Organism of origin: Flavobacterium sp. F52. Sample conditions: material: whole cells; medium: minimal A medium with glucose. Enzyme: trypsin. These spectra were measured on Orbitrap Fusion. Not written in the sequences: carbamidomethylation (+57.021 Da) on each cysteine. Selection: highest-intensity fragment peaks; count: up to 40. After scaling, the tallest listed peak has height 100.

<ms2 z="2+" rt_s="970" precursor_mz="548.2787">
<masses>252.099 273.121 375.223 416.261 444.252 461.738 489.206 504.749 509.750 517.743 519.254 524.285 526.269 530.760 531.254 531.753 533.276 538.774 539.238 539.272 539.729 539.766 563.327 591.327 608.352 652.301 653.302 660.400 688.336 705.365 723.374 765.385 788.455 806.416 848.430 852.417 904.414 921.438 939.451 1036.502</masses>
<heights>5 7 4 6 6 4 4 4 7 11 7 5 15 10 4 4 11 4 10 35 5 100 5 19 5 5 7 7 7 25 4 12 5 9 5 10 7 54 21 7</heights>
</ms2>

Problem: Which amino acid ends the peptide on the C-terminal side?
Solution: Arginine, symbol R.

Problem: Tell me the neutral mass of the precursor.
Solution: Result 1094.543 Da; calc: (m/z − 1.00728) × 2.

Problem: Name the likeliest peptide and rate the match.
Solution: {"RSSLFNTDR": 0.99}

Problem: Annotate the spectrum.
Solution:
539.766,p-NH3++
921.438,b8
539.272,p-H2O++
705.365,b6
939.451,y8
591.327,b5
765.385,y6
852.417,y7
806.416,b7
904.414,b8-NH3
688.336,b6-NH3
273.121,y2-NH3
416.261,a4
444.252,b4
652.301,y5
563.327,a5

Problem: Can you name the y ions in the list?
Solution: y5, y6, y7 and y8.

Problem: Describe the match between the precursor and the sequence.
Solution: m/z calculated: 548.2807. Resulting error: -3.7 ppm.

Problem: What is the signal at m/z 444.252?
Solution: The peak at m/z 444.252 is assigned to b4, which represents the first 4 residues (RSSL), charge 1+.